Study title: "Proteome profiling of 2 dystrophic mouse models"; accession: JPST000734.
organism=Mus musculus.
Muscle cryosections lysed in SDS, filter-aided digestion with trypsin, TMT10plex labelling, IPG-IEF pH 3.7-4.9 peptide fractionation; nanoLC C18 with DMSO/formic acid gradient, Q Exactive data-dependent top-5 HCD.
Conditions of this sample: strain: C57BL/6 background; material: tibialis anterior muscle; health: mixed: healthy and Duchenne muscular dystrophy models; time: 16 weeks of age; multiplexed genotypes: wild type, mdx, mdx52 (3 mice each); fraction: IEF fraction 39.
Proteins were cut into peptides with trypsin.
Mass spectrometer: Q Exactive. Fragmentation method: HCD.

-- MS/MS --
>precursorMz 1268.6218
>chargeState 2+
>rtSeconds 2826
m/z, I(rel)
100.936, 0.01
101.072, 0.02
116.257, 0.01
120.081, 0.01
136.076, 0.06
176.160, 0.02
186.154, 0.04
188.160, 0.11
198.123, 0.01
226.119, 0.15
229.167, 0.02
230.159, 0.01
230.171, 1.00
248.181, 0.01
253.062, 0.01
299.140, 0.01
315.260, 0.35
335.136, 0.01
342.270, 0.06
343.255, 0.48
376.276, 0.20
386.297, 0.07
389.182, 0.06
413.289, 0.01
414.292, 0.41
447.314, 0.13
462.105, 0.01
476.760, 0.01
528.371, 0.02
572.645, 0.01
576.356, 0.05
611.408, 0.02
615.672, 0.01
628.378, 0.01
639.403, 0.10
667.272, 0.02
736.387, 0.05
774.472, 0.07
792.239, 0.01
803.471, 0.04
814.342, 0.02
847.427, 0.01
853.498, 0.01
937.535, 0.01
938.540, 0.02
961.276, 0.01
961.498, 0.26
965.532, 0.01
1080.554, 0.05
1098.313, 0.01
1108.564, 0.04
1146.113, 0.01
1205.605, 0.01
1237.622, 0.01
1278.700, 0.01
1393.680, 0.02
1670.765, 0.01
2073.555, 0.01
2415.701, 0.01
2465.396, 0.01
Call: [TMT6plex]-IAPQYYDM[Oxidation]SNFPQC[Carbamidomethyl]EAK[TMT6plex]
ID confidence: 99%
Mods: a TMT 6/10/11-plex tag on the N-terminus, oxidation on M8, carbamidomethylation on C14 and a TMT 6/10/11-plex tag on K17; Molecular formula: C107[13C]8H172N24[15N]2O34S2; Theoretical neutral mass: 2535.2180 Da; Mass error: +4.4 ppm; Intensity explained: 83%; Source protein: ATP-dependent RNA helicase DHX15 (Dhx15, O35286); Residues: 761-777; Neutral mass: 2535.229 Da; Stretches of unproven order: P3-Q4, M8-N10, P12-Q13
Ion assignments: y1 at 376.276 | y2 at 447.314 | y3 at 576.356 | y4 at 736.387 | y6 at 961.498 | y7 at 1108.564 | b1 at 343.255 | b2 at 414.292 | b4 at 639.403 | b6 at 965.532 | b7 at 1080.554 | y12-CH4SO at 1670.765 | a1 at 315.260 | a2 at 386.297 | a4 at 611.408 | a6 at 937.535 | int. PQ-CO at 198.123 | int. PQ at 226.119 | int. PQY at 389.182 | int. PQYYD at 667.272 | imm. Q at 101.072 | imm. F at 120.081 | imm. Y at 136.076 | cleaved tag at 230.171